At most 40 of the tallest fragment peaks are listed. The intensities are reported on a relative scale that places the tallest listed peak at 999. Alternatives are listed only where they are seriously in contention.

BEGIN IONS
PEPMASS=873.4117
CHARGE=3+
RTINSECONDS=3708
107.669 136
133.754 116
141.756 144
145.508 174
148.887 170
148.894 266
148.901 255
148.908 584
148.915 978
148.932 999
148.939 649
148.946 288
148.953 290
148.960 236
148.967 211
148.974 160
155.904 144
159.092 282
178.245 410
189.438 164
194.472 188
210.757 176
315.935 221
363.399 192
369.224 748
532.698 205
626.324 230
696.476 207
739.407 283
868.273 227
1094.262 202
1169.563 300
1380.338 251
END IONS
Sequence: WTDKVMELMDTVDEWIQEPPR, probability 60% or another sequence or form, probability 40%
Interpreted peaks:
mz,ion
159.092,imm W
369.224,y3
626.324,y5
739.407,y6
1169.563,y9

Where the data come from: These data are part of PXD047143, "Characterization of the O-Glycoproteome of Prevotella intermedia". Sample origin: Prevotella intermedia ATCC 25611 = DSM 20706. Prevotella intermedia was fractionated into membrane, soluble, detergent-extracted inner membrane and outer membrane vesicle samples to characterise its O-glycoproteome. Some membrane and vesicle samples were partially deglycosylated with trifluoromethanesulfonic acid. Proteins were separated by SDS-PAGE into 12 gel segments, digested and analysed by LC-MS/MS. Experimental condition: strain: ATCC 25611. For digestion, trypsin was used. Instrument = Orbitrap Fusion Lumos.